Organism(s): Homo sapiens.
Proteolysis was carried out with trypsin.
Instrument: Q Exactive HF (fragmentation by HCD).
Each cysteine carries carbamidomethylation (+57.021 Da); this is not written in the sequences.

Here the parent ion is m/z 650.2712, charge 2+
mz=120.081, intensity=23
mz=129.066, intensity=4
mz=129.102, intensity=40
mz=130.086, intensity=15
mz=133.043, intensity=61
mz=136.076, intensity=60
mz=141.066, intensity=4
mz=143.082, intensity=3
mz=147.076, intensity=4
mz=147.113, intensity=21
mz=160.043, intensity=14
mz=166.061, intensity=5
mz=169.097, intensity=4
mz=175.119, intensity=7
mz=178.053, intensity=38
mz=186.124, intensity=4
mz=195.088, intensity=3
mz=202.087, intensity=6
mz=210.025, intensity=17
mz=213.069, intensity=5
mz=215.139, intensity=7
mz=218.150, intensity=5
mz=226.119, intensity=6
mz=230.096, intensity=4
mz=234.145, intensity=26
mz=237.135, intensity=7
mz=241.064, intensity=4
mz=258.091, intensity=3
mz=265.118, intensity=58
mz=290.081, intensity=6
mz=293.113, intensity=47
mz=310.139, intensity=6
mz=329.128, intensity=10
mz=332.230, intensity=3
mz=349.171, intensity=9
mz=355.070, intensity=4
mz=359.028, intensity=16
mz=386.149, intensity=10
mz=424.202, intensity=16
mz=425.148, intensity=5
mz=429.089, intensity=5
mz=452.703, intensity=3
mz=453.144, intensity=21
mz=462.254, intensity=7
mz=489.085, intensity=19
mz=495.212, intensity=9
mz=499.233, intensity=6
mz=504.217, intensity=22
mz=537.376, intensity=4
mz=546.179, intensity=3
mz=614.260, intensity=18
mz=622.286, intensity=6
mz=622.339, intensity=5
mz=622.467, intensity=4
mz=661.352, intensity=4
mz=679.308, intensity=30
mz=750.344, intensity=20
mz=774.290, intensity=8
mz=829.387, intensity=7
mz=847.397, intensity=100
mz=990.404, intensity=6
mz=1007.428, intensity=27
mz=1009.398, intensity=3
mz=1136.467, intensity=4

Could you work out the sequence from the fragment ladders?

Neutral precursor mass: 1298.528 Da, from m/z 650.2712 at charge 2+.

With water plus a proton (19.018) as the starting point, the y ladder from the C-terminus reads:
y1 147.113: +128.095 = K
y2 234.145: +87.032 = S
y3 349.171: +115.026 = D
y4 462.254: +113.083 = L/I
y5 622.286: +160.032 = C(+57.02)
y6 679.308: +57.022 = G
y7 750.344: +71.036 = A
y8 847.397: +97.053 = P
y9 1007.428: +160.031 = C(+57.02)
y10 1136.467: +129.039 = E
From the last y ion to the intact peptide (MH+): 163.07 = Y

b ions in order from the N-terminus, measured from a proton (1.007):
b2 293.113: +292.106 = a mass that would fit E + Y
b3 453.144: +160.031 = C(+57.02)

For the matched peptide, YECPAGCLDSK, the calculated mass is 1298.527 Da. These steps cannot tell L from I.

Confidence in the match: 99%
Annotated peaks: internal AG = 129.066, y1-H2O = 129.102, y1-NH3 = 130.086, immonium C(cam) = 133.043, immonium Y = 136.076, y1 = 147.113, internal PA = 169.097, internal PAG = 226.119, internal CP-CO = 230.096, y2 = 234.145, internal CP = 258.091, a2 = 265.118, internal EC = 290.081, b2 = 293.113, internal CPA = 329.128, y3 = 349.171, internal CPAG = 386.149, y8(2+) = 424.202, a3 = 425.148, b3 = 453.144, y4 = 462.254, y9-H2O(2+) = 495.212, internal PAGCL = 499.233, y9(2+) = 504.217, internal PAGCLD = 614.260, y5 = 622.286, y6 = 679.308, y7 = 750.344, y8-H2O = 829.387, y8 = 847.397, y9-NH3 = 990.404, y9 = 1007.428, y10 = 1136.467